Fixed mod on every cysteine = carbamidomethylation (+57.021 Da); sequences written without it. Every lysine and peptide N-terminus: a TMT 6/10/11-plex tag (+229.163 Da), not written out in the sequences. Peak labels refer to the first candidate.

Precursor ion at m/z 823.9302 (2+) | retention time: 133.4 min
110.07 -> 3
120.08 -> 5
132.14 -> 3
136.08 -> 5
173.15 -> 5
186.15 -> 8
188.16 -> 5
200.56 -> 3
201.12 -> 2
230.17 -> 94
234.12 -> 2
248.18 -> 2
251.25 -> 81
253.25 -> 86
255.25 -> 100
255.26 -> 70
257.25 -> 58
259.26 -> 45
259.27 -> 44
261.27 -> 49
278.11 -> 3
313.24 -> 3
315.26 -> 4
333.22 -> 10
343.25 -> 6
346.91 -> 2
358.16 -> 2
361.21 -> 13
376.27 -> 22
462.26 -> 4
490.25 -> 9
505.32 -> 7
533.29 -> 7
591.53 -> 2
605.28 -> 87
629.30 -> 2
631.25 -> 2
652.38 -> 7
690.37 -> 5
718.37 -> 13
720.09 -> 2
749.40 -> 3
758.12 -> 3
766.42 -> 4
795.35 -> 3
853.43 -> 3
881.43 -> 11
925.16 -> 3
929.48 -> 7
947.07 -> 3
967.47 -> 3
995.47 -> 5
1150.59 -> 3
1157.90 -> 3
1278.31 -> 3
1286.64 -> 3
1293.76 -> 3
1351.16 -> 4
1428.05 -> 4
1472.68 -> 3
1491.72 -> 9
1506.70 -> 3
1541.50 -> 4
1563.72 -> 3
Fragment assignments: 376.27 (y1 +K); 505.32 (y2 +E); 652.38 (y3 +F); 766.42 (y4 +N); 929.48 (y5 +Y); 1286.64 (y8 +EDI); 361.21 (b1 +M); 490.25 (b2 +E); 605.28 (b3 +D); 718.37 (b4 +I); 881.43 (b5 +Y); 995.47 (b6 +N); 749.40 (y4-NH3); 333.22 (a1); 462.26 (a2); 690.37 (a4); 853.43 (a5); 967.47 (a6); 358.16 (int EDI); 120.08 (F immonium); 136.08 (Y immonium); 230.17 (tag ion)
Leading candidate: MEDIYNFEK
Confidence in the match: near certain, 99%
Elemental formula: C69[13C]8H117N13[15N]2O22S
Bond coverage: 8 of 8
Organism: Mytilus galloprovincialis
Neutral mass: 1645.846 Da
Residues the ladder does not order: none

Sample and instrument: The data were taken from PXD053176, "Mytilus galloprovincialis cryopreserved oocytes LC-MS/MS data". Organism: Mytilus galloprovincialis. Sample conditions: material: oocytes; multiplexed conditions: seawater control, DMSO 1.5 M, ethylene glycol 1.5 M, each cryoprotectant with flash freezing or monitored slow freezing; fraction: 4. Proteolysis: trypsin. Instrument: LTQ Orbitrap Elite.